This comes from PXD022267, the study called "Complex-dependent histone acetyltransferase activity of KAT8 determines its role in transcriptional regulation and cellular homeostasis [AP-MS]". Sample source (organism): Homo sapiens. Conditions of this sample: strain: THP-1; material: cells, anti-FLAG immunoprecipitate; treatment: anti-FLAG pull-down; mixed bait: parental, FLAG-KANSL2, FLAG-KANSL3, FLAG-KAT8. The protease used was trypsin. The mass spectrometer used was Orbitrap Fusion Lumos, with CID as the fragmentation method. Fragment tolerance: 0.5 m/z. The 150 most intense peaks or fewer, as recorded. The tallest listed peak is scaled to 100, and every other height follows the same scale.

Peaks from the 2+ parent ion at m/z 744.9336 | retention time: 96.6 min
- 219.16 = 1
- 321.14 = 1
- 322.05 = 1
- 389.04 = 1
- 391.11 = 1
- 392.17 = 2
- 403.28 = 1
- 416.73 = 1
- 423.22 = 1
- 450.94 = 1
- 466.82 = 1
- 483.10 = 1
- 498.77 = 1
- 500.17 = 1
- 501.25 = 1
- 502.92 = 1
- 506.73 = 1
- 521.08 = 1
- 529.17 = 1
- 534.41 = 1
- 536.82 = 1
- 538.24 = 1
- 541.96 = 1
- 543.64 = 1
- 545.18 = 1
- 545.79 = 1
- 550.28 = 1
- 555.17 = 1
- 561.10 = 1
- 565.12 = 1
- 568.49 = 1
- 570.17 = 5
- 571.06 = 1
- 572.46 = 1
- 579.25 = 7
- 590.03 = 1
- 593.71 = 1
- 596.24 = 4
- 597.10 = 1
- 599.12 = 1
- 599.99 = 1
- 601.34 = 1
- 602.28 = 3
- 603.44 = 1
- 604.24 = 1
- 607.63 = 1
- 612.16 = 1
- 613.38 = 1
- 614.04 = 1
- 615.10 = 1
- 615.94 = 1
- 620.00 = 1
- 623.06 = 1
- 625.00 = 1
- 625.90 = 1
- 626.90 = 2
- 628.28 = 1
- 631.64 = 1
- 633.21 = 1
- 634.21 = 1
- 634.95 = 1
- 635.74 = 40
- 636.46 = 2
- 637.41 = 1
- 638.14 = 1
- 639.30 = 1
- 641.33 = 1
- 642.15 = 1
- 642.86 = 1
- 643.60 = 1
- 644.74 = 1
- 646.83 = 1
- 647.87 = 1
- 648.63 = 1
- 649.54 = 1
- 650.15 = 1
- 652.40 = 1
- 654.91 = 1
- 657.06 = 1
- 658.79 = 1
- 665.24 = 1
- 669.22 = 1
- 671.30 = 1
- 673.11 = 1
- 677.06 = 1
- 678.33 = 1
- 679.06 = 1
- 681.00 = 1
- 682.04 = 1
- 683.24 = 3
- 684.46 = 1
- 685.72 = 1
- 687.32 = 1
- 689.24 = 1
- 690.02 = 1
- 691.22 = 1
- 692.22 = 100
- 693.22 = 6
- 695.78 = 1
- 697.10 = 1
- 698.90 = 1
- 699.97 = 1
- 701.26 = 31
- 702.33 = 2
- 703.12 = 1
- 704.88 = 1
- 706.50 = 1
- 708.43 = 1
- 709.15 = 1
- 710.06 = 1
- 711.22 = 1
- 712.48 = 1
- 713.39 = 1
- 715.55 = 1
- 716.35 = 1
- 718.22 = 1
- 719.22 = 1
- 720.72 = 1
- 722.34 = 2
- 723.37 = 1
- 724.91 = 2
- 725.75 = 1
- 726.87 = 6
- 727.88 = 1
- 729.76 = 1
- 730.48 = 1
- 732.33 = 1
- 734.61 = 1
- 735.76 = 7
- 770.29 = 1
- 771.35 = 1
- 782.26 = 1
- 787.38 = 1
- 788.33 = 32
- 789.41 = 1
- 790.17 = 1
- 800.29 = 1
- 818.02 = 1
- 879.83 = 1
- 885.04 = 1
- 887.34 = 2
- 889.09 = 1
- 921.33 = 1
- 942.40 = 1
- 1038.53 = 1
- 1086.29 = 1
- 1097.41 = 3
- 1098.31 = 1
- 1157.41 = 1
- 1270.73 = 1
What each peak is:
701.26  y8
1097.41  y12
392.17  b1
602.28  b3
788.33  b5
683.24  y8-H2O
735.76  precursor-H2O 2+
603.44  b3 iso1
702.33  y8 iso1
789.41  b5 iso1
1098.31  y12 iso1
Sequences that fit:
1. [+304.2071]-SPISVPGGSALIS	confident, 99%
Mods: a TMTpro tag on the N-terminus
Chemical formula: C60[13C]7H114N14[15N]2O21
Mass error: +0.4 ppm
Share of listed intensity explained: 27%
From protein: Host cell factor 1 (HCFC1, P51610)
Neutral mass: 1487.853 Da
Residues whose order the peaks leave open: P2-I3, S4-V5, P6-S13